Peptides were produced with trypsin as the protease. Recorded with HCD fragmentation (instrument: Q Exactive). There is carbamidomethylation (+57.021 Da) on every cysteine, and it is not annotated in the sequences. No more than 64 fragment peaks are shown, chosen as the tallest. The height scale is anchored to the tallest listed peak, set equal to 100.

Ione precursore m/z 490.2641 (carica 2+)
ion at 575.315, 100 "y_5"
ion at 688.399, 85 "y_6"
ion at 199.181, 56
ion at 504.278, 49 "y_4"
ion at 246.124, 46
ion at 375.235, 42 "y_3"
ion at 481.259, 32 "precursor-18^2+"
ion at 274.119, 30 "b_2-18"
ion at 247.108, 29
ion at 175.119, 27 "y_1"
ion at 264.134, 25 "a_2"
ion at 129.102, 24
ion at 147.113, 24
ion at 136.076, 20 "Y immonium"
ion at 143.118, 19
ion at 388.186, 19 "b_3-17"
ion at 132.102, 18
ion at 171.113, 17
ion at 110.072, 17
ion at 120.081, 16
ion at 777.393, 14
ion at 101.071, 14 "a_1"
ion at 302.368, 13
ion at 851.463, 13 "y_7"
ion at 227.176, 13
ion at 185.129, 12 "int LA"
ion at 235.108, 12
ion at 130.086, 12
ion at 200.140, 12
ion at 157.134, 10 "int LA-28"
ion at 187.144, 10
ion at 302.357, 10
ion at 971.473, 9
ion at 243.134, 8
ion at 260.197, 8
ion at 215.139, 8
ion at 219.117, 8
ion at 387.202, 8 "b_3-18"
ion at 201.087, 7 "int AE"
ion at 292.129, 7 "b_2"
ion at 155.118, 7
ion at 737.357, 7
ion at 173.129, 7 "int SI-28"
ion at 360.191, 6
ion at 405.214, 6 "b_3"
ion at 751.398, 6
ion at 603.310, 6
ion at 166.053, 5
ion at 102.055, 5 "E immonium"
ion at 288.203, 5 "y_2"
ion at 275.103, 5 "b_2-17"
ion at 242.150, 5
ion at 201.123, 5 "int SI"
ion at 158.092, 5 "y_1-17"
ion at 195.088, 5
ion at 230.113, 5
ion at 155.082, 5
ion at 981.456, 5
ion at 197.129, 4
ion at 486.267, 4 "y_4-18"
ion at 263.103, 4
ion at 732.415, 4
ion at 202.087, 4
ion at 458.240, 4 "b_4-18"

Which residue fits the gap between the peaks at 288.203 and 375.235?
Delta = 87.032; match: serine (S) (residue mass 87.032).

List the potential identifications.
- QYLAESIR (very strong)

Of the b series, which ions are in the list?
b2 and b3.

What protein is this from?
Ubiquinone/menaquinone biosynthesis C-methyltransferase UbiE (ubiE, Q5ZRH9), residues 205 to 212.

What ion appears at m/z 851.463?
m/z 851.463 is identified as y_7, representing the last 7 residues (YLAESIR), charge 1+.